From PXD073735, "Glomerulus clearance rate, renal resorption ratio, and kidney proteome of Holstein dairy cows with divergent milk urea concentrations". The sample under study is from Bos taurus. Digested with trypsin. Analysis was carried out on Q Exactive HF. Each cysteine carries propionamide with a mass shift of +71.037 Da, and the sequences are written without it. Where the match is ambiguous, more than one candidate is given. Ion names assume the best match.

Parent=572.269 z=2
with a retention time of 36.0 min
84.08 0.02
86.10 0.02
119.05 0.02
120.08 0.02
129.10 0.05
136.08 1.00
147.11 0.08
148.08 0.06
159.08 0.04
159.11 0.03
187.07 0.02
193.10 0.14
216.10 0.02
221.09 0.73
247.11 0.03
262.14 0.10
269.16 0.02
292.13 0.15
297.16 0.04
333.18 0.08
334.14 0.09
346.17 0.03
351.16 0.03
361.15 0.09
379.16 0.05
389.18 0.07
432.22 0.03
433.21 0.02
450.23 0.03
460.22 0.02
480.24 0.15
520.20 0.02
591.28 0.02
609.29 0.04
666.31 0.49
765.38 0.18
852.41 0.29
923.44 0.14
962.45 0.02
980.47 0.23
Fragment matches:
147.11: y1 +K
262.14: y2 +D
333.18: y3 +A
480.24: y4 +F
609.29: y5 +E
666.31: y6 +G
765.38: y7 +V
852.41: y8 +S
923.44: y9 +A
980.47: y10 +G
221.09: b2 +YG
292.13: b3 +A
379.16: b4 +S
129.10: y1-H2O
591.28: y5-H2O
962.45: y10-H2O
361.15: b4-H2O
460.22: b5-H2O
193.10: a2
351.16: a4
159.08: int. AS
187.07: int. GE
216.10: int. GAS
334.14: int. GEF
433.21: int. VGEF
84.08: imm. K-NH3
120.08: imm. F
136.08: imm. Y
Proposed peptides:
1. YGASVGEFADK, confident, 99%
Modified residues: none
Calculated mass: 1142.5244 Da
Matched intensity: 91%
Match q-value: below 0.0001
Source protein: ATP synthase peripheral stalk subunit b, mitochondrial (ATP5PB, P13619)
Organism: Bos taurus
Precursor neutral mass: 1142.523 Da
Residues whose order the peaks leave open: none